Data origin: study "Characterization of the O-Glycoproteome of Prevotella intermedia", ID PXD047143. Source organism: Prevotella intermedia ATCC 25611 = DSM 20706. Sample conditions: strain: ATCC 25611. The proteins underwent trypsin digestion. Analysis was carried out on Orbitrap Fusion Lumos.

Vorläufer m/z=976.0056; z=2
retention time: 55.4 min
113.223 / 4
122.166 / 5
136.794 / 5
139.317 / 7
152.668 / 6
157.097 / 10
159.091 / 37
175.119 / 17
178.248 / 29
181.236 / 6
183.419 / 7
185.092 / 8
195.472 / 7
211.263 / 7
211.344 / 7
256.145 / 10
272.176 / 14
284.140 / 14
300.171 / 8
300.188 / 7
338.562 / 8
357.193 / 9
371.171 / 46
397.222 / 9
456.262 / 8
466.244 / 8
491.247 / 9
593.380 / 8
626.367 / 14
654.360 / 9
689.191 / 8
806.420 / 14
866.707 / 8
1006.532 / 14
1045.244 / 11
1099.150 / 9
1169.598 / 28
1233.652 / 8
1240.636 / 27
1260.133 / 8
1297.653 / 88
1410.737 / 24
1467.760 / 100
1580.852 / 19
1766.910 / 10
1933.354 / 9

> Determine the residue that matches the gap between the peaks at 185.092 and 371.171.
The distance between the peaks is 186.079, which fits the residue mass of tryptophan (W), 186.079.

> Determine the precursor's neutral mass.
The m/z less the proton mass (1.00728), all multiplied by 2, is 1949.997 Da.

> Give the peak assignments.
175.119  y1 +R
806.420  y8
1006.532  y10 +TV
1169.598  y11 +Y
1240.636  y12 +A
1297.653  y13 +G
1410.737  y14 +I
1467.760  y15 +G
1580.852  y16 +I
1766.910  y17 +W
185.092  b2 +SP
371.171  b3 +W
654.360  b6 +IGI
466.244  b4-H2O
157.097  a2
626.367  a6
256.145  int(PW-CO)
272.176  int(WI-CO)
284.140  int(PW)
300.171  int(WI)
357.193  int(WIG)
397.222  int(PWI)
159.091  imm. W

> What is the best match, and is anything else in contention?
SPWIGIGAYTVASATGLMR [0.99]